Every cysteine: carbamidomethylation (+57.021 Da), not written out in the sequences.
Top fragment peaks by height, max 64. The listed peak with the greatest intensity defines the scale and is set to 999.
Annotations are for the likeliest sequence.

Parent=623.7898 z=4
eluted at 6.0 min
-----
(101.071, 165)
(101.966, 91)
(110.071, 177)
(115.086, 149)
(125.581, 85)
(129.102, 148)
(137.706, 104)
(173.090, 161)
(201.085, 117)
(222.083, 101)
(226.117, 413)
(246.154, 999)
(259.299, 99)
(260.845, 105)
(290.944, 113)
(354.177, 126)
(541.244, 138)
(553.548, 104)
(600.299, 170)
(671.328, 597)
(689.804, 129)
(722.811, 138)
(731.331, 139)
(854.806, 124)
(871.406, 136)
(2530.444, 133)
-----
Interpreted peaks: 101.071 = imm(Q) | 110.071 = imm(H) | 173.090 = a2 | 201.085 = b2 | 226.117 = PQ internal | 246.154 = y2 | 541.244 = y15³⁺ | 689.804 = y13-H2O²⁺ | 731.331 = y7 | 871.406 = b9
Hits: {"AEPKADTSAPQQSQGHQQGQGDAR": "low"}
Measured neutral mass: 2491.130 Da

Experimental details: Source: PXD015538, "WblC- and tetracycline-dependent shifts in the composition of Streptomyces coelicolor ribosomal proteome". The specimen is from Streptomyces coelicolor A3(2). Experimental condition: strain: A3(2); material: 70S ribosome fraction; genotype: wild type; treatment: untreated. Digestion was done with trypsin. Fragment spectra were generated by HCD and measured on Q Exactive.